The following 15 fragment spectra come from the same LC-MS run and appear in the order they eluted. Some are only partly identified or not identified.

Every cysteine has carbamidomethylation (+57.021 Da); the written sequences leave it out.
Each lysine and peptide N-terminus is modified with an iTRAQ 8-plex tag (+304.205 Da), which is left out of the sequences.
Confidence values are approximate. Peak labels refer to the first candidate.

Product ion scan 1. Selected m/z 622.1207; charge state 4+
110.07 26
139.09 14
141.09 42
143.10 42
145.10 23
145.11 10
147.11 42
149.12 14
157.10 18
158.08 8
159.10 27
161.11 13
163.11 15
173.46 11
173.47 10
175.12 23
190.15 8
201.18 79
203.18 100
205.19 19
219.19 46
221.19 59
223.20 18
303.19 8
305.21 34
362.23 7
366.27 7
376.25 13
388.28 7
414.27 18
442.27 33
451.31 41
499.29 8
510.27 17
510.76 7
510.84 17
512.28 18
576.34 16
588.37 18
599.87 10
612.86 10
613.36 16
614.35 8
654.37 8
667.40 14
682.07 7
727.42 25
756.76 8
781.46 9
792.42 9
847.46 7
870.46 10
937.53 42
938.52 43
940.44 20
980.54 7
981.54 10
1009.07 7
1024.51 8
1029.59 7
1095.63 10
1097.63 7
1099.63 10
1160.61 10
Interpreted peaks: 451.31 (y1); 588.37 (y2); 510.84 (y3^2); 667.40 (y6^2); 442.27 (b1); 499.29 (b2); 576.34 (b5^2); 1009.07 (b10-NH3^2); 414.27 (a1); 110.07 (imm. H)
First choice: HGGYKPTDKHK selected as M+1 (prob. 99%)
Share of listed intensity explained: 16%
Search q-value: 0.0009

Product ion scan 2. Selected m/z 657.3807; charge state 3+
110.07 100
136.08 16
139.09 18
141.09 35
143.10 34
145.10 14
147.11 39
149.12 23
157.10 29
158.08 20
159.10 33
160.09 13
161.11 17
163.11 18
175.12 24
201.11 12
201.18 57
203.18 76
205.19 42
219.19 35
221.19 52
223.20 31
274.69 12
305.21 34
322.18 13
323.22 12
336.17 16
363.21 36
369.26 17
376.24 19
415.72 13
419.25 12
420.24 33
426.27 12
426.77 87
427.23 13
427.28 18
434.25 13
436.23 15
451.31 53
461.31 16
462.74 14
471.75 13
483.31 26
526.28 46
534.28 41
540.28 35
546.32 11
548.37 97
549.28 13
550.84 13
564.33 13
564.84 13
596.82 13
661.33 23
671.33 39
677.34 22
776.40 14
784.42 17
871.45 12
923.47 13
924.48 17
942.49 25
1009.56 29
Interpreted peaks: 451.31 (y1); 548.37 (y2); 274.69 (y2^2); 419.25 (b1); 534.28 (b2); 671.33 (b3); 336.17 (b3^2); 784.42 (b4); 871.45 (b5); 436.23 (b5^2); 942.49 (b6); 471.75 (b6^2); 540.28 (b7^2); 596.82 (b8^2); 661.33 (b9^2); 427.23 (b5-H2O^2); 924.48 (b6-H2O); 462.74 (b6-H2O^2); 110.07 (imm. H); 305.21 (whole tag)
First choice: NDHISAHLEVPK selected as M+2 (prob. 90%)
Share of listed intensity explained: 34%
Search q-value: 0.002

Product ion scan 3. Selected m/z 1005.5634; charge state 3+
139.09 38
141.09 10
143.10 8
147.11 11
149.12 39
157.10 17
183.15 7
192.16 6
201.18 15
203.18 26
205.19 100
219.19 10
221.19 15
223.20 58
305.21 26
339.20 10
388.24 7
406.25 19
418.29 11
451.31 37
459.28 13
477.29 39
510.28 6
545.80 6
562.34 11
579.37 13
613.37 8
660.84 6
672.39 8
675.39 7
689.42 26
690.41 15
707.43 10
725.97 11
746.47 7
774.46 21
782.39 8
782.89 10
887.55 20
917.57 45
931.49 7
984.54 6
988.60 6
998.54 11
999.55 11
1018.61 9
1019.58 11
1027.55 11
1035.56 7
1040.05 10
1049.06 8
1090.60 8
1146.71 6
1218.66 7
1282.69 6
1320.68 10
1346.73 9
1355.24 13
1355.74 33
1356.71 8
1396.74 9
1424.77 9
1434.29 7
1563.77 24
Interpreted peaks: 451.31 (y1); 579.37 (y2); 707.43 (y3); 917.57 (y5); 459.28 (y5^2); 1018.61 (y6); 725.97 (y7^2); 418.29 (b1); 689.42 (b3); 510.28 (b6^2); 1090.60 (b7); 545.80 (b7^2); 1320.68 (b9); 660.84 (b9^2); 1563.77 (b11); 782.39 (b11^2); 998.54 (b12^2); 1049.06 (b13^2); 562.34 (y2-NH3); 690.41 (y3-NH3); 774.46 (y8-H2O^2); 672.39 (b3-NH3); 931.49 (b5-NH3); 1040.05 (b13-H2O^2); 999.55 (prec-NH3^3); 339.20 (int PLQ); 782.89 (b11^2 iso1)
First choice: IRDQMAATEQDKTPLQQK selected as M+1 (prob. 99%)
Share of listed intensity explained: 36%
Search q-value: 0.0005

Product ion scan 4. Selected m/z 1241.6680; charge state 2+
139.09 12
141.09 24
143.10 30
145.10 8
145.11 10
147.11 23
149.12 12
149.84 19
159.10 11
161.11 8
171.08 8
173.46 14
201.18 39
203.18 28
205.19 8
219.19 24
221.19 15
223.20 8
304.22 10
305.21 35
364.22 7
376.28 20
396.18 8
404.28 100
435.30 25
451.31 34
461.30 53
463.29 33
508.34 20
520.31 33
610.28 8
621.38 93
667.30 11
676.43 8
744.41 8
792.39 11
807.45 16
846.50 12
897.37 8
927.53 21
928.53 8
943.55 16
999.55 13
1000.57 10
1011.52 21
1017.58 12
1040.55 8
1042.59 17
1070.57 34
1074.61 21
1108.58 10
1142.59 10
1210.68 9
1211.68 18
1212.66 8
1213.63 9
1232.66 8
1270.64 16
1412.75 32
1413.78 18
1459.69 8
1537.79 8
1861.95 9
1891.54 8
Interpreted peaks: 451.31 (y1); 508.34 (y2); 621.38 (y3); 807.45 (y5); 1017.58 (y7); 1074.61 (y8); 1412.75 (y12); 1011.52 (y19^2); 404.28 (b1); 461.30 (b2); 744.41 (b5); 999.55 (b8); 1070.57 (b9); 1861.95 (b18); 1000.57 (y7-NH3); 376.28 (a1); 1232.66 (prec-H2O^2); 171.08 (int GP(+15.99)); 396.18 (int P(+15.99)GPAG)
First choice: VGP(+15.99)P(+15.99)GPTGAP(+15.99)GPAGPLGEP(+15.99)GK (prob. 60%) / VGPP(+15.99)GP(+15.99)TGAP(+15.99)GPAGPLGEP(+15.99)GK (prob. 5%) / another sequence or form (prob. 35%)
Positional isomers that this scan does not fully resolve.

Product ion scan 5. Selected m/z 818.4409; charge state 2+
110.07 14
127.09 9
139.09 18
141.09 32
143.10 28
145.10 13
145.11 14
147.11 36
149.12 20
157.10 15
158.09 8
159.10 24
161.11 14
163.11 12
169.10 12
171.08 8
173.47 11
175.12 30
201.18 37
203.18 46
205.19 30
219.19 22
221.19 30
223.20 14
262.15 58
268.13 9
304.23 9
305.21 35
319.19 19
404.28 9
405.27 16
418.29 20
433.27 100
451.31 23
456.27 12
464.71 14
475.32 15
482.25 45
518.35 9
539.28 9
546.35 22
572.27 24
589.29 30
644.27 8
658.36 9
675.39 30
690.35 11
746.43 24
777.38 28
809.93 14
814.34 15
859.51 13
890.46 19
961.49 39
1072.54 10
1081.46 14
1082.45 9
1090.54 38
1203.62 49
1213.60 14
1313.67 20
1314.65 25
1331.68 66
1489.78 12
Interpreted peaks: 175.12 (y1); 262.15 (y2); 589.29 (y5); 690.35 (y6); 777.38 (y7); 890.46 (y8); 961.49 (y9); 1090.54 (y10); 1203.62 (y11); 433.27 (b1); 546.35 (b2); 675.39 (b3); 746.43 (b4); 859.51 (b5); 158.09 (y1-NH3); 572.27 (y5-NH3); 1072.54 (y10-H2O); 405.27 (a1); 518.35 (a2); 809.93 (prec-NH3^2)
First choice: QLEALSTPTESR (prob. 99%)
Share of listed intensity explained: 40%
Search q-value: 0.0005

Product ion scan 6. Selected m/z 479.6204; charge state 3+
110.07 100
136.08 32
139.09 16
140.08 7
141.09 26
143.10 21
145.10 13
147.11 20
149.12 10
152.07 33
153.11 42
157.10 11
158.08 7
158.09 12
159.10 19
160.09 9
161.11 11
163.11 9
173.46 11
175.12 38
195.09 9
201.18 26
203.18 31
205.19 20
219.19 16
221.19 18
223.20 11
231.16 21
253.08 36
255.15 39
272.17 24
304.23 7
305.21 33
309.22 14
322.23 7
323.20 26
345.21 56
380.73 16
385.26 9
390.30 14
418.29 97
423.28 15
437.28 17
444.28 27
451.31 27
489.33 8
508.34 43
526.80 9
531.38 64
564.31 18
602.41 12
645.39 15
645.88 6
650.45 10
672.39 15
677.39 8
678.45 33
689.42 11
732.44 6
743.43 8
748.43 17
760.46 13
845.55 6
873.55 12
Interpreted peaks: no assignments
First choice: no peptide assigned

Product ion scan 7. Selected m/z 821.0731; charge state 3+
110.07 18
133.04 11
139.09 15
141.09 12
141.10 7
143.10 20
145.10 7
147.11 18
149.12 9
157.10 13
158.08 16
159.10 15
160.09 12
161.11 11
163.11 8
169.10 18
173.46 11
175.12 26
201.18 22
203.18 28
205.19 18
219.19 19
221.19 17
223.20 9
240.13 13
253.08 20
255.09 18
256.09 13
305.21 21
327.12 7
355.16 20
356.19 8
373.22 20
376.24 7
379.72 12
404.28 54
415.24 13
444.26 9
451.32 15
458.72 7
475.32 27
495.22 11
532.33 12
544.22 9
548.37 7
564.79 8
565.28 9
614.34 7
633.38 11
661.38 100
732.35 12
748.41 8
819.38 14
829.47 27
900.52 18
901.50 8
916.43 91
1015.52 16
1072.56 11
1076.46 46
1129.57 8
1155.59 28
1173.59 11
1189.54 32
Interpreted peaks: 175.12 (y1); 373.22 (y3); 444.26 (y4); 732.35 (y6); 819.38 (y7); 916.43 (y8); 458.72 (y8^2); 1076.46 (y9); 1189.54 (y10); 404.28 (b1); 475.32 (b2); 532.33 (b3); 661.38 (b4); 829.47 (b6); 900.52 (b7); 1015.52 (b8); 1072.56 (b9); 1173.59 (b10); 356.19 (y3-NH3); 1155.59 (b10-H2O); 633.38 (a4); 141.10 (int PA-CO); 169.10 (int PA); 240.13 (int PAA); 355.16 (int AGEP); 544.22 (int PSCQA); 133.04 (imm. C(cam))
First choice: VAGEPAADGTVLCPSCQAPTR (prob. 99%)
Share of listed intensity explained: 57%
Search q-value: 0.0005

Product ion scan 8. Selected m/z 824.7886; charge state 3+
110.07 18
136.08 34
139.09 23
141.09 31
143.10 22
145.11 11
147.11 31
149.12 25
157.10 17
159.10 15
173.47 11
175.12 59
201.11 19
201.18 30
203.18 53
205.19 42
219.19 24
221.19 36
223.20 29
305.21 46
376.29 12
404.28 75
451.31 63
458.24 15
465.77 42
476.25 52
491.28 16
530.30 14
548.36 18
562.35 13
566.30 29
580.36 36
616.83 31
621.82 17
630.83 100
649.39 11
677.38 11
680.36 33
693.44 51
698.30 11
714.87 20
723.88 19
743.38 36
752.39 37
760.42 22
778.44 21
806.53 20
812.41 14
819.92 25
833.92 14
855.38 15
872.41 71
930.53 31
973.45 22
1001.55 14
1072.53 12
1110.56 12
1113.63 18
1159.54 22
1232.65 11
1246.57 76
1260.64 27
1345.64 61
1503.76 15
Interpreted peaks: 451.31 (y1); 580.36 (y2); 693.44 (y3); 806.53 (y4); 1113.63 (y7); 930.53 (b6); 465.77 (b6^2); 566.30 (b9^2); 1260.64 (b10); 630.83 (b10^2); 680.36 (b11^2); 723.88 (b12^2); 1503.76 (b13); 752.39 (b13^2); 833.92 (b14^2); 562.35 (y2-H2O); 621.82 (b10-H2O^2); 714.87 (b12-H2O^2); 743.38 (b13-H2O^2); 1232.65 (a10); 136.08 (imm. Y)
First choice: SRPVADGGSEVSGYILEK (prob. 99%)
Share of listed intensity explained: 36%
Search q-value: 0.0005

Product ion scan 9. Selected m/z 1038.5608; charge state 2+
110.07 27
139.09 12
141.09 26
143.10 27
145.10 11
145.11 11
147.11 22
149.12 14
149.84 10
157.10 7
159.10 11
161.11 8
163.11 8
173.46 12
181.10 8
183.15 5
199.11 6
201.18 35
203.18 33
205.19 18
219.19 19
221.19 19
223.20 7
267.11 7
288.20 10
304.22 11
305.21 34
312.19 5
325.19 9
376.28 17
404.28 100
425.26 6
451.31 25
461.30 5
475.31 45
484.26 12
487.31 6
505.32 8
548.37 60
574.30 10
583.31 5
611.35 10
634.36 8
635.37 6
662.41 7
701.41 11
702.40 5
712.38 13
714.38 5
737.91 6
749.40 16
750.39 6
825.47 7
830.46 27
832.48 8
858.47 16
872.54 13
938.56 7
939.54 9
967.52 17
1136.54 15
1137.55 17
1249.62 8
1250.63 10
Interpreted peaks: 451.31 (y1); 611.35 (y2); 712.38 (y3); 825.47 (y4); 938.56 (y5); 404.28 (b1); 505.32 (b2); 634.36 (b3); 749.40 (b4); 1136.54 (b7); 1249.62 (b8); 487.31 (b2-H2O); 376.28 (a1); 305.21 (whole tag); 1137.55 (b7 iso1); 1250.63 (b8 iso1)
First choice: VTEDCQVLLTCK selected as M+2 (prob. 99%)
Share of listed intensity explained: 31%
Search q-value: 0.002

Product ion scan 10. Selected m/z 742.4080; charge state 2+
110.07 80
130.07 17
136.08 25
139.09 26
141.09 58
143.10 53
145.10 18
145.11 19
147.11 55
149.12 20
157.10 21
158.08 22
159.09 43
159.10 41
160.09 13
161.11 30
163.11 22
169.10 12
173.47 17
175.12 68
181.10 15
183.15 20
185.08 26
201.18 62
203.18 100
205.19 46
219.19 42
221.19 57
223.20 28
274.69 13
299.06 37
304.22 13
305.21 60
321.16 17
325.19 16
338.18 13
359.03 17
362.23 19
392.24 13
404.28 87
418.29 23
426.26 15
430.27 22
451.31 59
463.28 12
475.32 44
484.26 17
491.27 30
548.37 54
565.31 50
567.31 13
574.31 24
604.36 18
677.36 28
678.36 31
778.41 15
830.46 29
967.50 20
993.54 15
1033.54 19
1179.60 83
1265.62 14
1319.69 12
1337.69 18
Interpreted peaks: 175.12 (y1); 338.18 (y2); 565.31 (y4); 993.54 (y8); 362.23 (b1); 491.27 (b2); 604.36 (b3); 1033.54 (b7); 321.16 (y2-NH3); 463.28 (a2); 136.08 (imm. Y)
First choice: GEILSDNIYR (prob. 85%) / another sequence or form (prob. 15%)
Share of listed intensity explained: 14%
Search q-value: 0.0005

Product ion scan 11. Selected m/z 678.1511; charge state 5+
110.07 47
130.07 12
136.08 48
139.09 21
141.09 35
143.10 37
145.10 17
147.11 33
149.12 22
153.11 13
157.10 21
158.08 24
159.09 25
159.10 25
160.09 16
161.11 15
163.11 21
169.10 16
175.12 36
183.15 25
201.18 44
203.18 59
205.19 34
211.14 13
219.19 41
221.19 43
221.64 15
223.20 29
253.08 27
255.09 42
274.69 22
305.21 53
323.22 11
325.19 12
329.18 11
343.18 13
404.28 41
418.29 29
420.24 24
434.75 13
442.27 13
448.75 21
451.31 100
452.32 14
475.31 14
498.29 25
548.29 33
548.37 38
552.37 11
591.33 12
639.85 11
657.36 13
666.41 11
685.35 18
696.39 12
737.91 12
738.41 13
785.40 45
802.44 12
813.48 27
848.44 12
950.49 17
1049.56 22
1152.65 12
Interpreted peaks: 175.12 (y1); 785.40 (y6); 448.75 (b5^2); 498.29 (b6^2); 591.33 (b7^2); 110.07 (imm. H); 159.09 (imm. W)
First choice: NRPSHVWLCDLPAASLNDHLPQHTFR selected as M+1 (prob. 55%) / another sequence or form (prob. 45%)

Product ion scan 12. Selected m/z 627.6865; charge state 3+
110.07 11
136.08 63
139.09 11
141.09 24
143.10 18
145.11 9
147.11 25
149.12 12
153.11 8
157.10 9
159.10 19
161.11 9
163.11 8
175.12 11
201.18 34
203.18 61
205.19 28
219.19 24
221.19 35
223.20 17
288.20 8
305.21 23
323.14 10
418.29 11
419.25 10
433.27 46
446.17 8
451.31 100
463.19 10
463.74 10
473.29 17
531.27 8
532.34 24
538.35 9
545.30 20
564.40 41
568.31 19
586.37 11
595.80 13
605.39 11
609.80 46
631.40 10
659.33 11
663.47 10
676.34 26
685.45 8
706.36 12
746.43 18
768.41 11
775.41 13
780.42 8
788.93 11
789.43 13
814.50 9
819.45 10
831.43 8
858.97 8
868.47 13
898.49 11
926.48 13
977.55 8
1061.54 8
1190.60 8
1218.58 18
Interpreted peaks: no assignments
First choice: unidentified

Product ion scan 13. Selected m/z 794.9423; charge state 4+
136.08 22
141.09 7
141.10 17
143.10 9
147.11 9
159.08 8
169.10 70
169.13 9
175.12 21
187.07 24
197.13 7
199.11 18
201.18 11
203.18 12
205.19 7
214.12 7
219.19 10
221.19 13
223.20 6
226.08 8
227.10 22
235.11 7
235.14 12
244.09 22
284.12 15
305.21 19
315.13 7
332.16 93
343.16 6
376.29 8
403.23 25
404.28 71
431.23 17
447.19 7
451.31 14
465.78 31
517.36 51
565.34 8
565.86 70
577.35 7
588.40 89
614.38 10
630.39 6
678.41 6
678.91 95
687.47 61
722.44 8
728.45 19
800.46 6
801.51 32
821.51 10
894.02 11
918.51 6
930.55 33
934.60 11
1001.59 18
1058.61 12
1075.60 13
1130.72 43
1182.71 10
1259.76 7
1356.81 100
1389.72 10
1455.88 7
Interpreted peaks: 175.12 (y1); 722.44 (y3); 821.51 (y4); 934.60 (y5); 1130.72 (y7); 565.86 (y7^2); 1259.76 (y8); 630.39 (y8^2); 1356.81 (y9); 678.91 (y9^2); 1455.88 (y10); 728.45 (y10^2); 894.02 (y13^2); 404.28 (b1); 517.36 (b2); 588.40 (b3); 687.47 (b4); 801.51 (b5); 930.55 (b6); 1001.59 (b7); 1058.61 (b8); 1389.72 (b11); 376.29 (a1); 141.10 (int PA-CO); 159.08 (int GE-CO); 169.10 (int PA); 169.13 (int VP-CO); 187.07 (int GE); 197.13 (int VP); 199.11 (int PE-CO); 214.12 (int VN); 226.08 (int NE-H2O); 227.10 (int PE); 235.11 (int AY); 244.09 (int NE); 284.12 (int DPA); 315.13 (int NEA); 332.16 (int PAY); 343.16 (int VNE); 447.19 (int DPAY); 136.08 (imm. Y)
First choice: VLAVNEAGESDPAYVPEPVLVKDR selected as M+1 (prob. 99%)
Share of listed intensity explained: 81%
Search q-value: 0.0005

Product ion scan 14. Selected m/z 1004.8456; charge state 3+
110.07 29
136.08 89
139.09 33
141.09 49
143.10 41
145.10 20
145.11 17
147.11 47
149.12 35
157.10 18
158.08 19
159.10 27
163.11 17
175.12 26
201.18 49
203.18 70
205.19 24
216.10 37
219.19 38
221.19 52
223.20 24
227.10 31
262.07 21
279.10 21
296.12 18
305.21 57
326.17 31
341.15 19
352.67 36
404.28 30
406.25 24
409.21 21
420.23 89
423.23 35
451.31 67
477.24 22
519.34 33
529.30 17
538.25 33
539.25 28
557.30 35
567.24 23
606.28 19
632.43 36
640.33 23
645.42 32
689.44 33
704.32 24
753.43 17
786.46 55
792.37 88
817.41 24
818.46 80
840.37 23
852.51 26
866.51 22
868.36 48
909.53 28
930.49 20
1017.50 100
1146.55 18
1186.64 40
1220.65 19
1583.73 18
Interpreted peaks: 296.12 (y2); 840.37 (y8); 420.23 (b1); 557.30 (b2); 704.32 (b3); 352.67 (b3^2); 817.41 (b4); 409.21 (b4^2); 930.49 (b5); 818.46 (b8^2); 279.10 (y2-NH3); 640.33 (b3-CH4SO); 529.30 (a2); 326.17 (int PLD); 110.07 (imm. H); 136.08 (imm. Y); 305.21 (whole tag)
First choice: DHM(+15.99)IISWKPPLDDGGSEITNY (prob. 80%) / another sequence or form (prob. 20%)

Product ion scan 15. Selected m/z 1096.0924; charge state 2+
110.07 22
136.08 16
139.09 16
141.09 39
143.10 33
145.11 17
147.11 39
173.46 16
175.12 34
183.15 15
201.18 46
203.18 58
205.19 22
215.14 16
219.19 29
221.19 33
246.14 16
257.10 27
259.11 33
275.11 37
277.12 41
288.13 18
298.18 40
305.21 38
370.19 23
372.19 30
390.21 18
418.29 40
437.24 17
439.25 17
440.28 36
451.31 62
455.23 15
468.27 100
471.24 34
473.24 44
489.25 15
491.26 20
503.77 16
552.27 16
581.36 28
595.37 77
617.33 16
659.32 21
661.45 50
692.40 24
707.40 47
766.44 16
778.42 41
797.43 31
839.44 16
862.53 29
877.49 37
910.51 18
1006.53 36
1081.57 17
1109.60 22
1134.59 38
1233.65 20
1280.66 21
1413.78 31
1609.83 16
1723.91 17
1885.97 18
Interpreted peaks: 175.12 (y1); 595.37 (y5); 839.44 (y7); 1081.57 (y9); 1280.66 (y11); 1609.83 (y14); 468.27 (b1); 581.36 (b2); 797.43 (b4); 910.51 (b5); 1109.60 (b7); 440.28 (a1); 110.07 (imm. H); 136.08 (imm. Y)
First choice: YLSELAQLEEDVHLAR selected as M+1 (prob. 99%)
Share of listed intensity explained: 24%
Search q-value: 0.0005

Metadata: The specimen is from Sus scrofa domesticus. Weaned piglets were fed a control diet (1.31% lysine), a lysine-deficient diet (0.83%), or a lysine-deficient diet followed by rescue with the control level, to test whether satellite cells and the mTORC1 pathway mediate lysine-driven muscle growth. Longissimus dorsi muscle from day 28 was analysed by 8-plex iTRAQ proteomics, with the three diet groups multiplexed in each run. Muscle lysed in SDS/urea buffer with PMSF, reduced with TCEP, alkylated with iodoacetamide, trypsin digested, iTRAQ 8-plex labelled, pooled and fractionated; nano-LC-MS/MS on an Orbitrap instrument. Recorded for this sample: run type: fraction series; strain: Duroc x Landrace x Large White crossbred; material: longissimus dorsi skeletal muscle; multiplexed diets: control (1.31% lysine), lysine deficiency (0.83% lysine), lysine rescue, pooled reference; fraction: 12. Digestion of the proteins employed trypsin. Setup: Orbitrap Fusion, HCD.